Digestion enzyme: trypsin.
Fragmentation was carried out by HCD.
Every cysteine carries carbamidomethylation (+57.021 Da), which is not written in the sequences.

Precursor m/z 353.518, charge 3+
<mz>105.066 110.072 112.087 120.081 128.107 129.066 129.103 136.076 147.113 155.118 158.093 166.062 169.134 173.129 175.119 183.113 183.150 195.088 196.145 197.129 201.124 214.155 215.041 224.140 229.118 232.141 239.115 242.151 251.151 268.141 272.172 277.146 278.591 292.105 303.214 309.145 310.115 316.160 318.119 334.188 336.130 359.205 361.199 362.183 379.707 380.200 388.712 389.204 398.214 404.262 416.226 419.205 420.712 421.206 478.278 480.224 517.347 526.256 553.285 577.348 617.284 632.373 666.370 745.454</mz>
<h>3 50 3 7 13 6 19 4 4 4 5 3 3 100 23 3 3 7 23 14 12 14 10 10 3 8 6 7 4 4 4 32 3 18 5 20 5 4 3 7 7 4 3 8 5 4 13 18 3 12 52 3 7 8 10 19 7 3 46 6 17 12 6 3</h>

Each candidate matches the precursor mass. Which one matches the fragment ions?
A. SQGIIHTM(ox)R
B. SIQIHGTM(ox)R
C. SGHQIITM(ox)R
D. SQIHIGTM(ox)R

Choice B (SIQIHGTM(ox)R).

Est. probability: 99%
Interpreted peaks: 110.07 = immonium H, 112.09 = immonium R-NH3, 158.09 = y1-NH3, 173.13 = a2, 175.12 = y1, 183.11 = b2-H2O, 201.12 = b2, 277.15 = y5-CH4SO 2+, 309.15 = y5 2+, 359.21 = y3-CH4SO, 416.23 = y4-CH4SO, 420.71 = y7-H2O 2+, 421.21 = y7-NH3 2+, 480.22 = y4, 553.29 = y5-CH4SO, 617.28 = y5, 666.37 = y6-CH4SO
Further peaks fit a co-eluting peptide: KADIDLTKR (3+, m/z 353.88): 303.21 = y2, 404.26 = y3, 517.35 = y4, 632.37 = y5, 745.45 = y6